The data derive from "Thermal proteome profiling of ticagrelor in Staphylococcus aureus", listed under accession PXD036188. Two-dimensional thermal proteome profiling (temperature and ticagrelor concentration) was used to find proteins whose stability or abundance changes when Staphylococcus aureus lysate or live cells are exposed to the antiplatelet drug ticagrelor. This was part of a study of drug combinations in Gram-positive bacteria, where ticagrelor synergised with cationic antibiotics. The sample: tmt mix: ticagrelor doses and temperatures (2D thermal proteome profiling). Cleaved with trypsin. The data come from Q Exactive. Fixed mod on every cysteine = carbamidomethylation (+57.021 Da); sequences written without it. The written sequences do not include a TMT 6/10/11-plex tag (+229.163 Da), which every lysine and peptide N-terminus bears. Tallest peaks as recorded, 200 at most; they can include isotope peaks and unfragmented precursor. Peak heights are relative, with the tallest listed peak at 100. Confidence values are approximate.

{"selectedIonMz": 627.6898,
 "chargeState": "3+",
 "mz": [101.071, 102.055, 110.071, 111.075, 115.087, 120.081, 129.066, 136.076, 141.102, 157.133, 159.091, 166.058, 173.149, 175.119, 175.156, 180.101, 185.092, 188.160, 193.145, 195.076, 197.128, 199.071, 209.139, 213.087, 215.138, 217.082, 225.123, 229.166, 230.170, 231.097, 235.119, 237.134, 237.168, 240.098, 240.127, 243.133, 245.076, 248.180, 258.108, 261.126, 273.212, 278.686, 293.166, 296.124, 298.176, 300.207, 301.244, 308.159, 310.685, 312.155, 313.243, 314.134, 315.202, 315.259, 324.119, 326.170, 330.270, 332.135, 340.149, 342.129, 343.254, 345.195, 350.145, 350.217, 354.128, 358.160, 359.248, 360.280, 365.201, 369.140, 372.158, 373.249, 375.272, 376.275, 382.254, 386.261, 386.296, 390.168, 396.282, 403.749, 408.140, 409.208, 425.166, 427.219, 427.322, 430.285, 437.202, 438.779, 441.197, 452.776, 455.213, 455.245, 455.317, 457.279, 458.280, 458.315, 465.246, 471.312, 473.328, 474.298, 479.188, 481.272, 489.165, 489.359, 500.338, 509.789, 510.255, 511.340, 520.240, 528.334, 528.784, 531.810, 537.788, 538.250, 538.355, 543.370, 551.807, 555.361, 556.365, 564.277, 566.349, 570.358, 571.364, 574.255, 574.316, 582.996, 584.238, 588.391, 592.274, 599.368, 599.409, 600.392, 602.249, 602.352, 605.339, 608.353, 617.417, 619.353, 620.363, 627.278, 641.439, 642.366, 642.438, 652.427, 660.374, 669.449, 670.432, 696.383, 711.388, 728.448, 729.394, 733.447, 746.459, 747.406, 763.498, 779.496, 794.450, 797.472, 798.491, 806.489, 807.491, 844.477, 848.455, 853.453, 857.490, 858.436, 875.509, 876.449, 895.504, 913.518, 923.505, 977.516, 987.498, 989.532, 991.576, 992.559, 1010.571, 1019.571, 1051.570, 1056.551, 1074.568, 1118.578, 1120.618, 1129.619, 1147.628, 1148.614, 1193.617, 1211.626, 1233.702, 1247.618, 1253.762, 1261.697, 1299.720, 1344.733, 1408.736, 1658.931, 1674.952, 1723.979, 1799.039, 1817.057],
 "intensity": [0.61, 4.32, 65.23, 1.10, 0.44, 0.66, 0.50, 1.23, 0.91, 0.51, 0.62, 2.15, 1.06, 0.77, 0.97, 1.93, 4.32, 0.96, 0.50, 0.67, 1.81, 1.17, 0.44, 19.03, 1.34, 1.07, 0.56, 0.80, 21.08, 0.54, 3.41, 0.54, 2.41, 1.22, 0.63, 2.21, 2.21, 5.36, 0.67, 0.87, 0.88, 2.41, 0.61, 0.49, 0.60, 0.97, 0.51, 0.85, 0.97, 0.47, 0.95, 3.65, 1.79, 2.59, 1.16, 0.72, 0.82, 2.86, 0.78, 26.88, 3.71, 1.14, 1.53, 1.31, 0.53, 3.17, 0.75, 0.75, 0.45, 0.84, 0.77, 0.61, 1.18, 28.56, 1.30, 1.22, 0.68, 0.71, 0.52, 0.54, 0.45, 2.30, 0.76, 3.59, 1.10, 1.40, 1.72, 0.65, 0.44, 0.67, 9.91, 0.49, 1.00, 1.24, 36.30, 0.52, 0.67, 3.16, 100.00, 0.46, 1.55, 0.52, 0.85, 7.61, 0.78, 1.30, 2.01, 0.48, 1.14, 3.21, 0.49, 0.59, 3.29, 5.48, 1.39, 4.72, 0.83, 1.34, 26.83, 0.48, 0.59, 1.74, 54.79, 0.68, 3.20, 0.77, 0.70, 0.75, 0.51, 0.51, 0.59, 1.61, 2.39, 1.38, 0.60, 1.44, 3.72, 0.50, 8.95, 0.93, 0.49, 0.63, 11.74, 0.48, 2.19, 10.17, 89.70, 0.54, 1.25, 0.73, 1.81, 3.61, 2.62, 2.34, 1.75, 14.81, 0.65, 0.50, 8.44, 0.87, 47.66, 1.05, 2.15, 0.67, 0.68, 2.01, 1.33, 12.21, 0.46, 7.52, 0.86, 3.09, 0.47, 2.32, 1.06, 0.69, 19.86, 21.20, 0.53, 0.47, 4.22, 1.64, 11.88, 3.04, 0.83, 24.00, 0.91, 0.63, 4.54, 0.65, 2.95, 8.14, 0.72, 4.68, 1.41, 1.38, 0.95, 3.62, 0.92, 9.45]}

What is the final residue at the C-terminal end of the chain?
Lysine, i.e. K.

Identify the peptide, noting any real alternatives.
IDLVHPDELM(+15.99)PK (confidence 99%)

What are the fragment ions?
y2 473.328
b4 670.432
H immonium 110.071
b3 571.364
b5 807.491
b2 458.280
y1 376.275
int PDE 342.129
y3-CH4SO 556.365
b8 1148.614
b7 1019.571
whole tag 230.170
y7-CH4SO 1010.571
int PD 213.087
a5 779.496
a8 1120.618
a4 642.438
y4-CH4SO 669.449
int PDEL 455.213
y3 620.363
y5-CH4SO 798.491
b9 1261.697
y6-CH4SO 913.518
a3 543.370
b10-CH4SO 1344.733
a9 1233.702
int PD-CO 185.092
E immonium 102.055
y7 1074.568
b1 343.254
y4 733.447
int HP 235.119
y7 2+ 537.788
int DEL 358.160
y6 977.516
a1 315.259
y2 2+ 237.168
y3-CH4SO 2+ 278.686
int PDELM(+15.99) 602.249
int EL 243.133
int DE 245.076
int HPDE 479.188
int HPD 350.145
b10 1408.736
a2 430.285
y3-H2O 602.352
int EL-CO 215.138
int LVH 350.217
int PDE-H2O 324.119
H immonium M+1 111.075
int DE-CO 217.082
a7 991.576
y5-H2O 844.477
y2-H2O 455.317
y3 2+ 310.685
y8-H2O 1193.617
int LM(+15.99) 261.126
y8-CH4SO 1147.628
int DEL-H2O 340.149
int ELM(+15.99)-H2O 372.158
y1-NH3 359.248
int ELM(+15.99) 390.168
b6 2+ 452.776
int DLVH 465.246
y8 1211.626
int EL-H2O 225.123
int VH 237.134
y7-H2O 2+ 528.784
b4-H2O 652.427
y7-H2O 1056.551
int VH-CO 209.139

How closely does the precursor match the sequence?
The theoretical value, m/z 627.6900, yields a relative error of -0.4 ppm.

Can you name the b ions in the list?
b1, b2, b3, b4, b5, b6, b7, b8, b9 and b10.

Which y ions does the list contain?
y1, y2, y3, y4, y6, y7 and y8.